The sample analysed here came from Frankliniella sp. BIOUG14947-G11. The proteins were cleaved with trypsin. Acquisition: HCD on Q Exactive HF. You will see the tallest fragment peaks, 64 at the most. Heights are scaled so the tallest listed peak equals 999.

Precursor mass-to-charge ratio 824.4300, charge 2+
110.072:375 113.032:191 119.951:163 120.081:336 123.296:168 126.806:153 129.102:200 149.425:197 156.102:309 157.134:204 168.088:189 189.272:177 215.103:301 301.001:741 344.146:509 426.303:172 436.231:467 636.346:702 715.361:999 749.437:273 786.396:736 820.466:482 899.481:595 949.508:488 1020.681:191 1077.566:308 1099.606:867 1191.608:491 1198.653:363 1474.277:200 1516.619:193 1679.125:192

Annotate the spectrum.
436.231 -> y3 +FNR | 636.346 -> y4 +K(lac) | 749.437 -> y5 +I | 820.466 -> y6 +A | 949.508 -> y7 +E | 1077.566 -> y8 +Q | 1191.608 -> y9 +N | 215.103 -> b2 +VD | 344.146 -> b3 +E | 120.081 -> Imm-F

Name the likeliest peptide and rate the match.
VDELNQEAIK(lac)FNR (strong)

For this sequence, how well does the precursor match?
That is an error of +11.6 ppm, since the calculated m/z is 824.4205.

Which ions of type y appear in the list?
y3, y4, y5, y6, y7, y8 and y9.